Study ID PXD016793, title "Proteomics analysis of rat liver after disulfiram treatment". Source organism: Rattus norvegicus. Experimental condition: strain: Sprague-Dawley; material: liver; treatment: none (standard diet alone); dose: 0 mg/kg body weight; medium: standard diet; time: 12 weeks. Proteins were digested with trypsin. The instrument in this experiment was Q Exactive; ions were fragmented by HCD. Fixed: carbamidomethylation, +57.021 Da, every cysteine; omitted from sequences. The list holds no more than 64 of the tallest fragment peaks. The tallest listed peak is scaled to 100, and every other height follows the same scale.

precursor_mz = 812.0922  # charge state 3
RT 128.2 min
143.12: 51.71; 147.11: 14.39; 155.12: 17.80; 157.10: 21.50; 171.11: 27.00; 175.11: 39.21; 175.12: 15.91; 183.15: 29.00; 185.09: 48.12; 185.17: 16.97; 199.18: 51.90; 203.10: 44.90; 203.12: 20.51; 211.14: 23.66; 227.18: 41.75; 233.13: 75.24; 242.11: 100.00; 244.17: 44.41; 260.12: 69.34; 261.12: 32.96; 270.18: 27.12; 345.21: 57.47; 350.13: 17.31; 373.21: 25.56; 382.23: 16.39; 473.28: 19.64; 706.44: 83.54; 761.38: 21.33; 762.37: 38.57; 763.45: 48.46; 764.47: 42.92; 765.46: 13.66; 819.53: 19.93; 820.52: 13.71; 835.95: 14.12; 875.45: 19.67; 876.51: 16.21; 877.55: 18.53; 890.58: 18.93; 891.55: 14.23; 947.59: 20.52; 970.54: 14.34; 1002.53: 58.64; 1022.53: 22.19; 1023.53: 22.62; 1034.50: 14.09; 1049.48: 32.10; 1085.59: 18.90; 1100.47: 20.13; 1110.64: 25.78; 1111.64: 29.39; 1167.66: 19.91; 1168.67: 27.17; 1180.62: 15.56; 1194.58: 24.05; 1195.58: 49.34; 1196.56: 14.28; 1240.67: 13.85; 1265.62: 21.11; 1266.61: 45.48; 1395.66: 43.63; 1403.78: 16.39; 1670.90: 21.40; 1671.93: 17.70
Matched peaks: a2 at 143.12, y1 at 147.11, b2 at 171.11, y2 at 244.17, b14++ at 761.38, y18++ at 1002.53, y10 at 1085.59, y21-NH3++ at 1180.62
Candidates, best first: {"GLPYPQSLQDHLN(+0.98)GLSELNLPK": "85%"}
Calculated mass: 2433.2540 Da | Mass error: +0.3 ppm | Taxon: Rattus norvegicus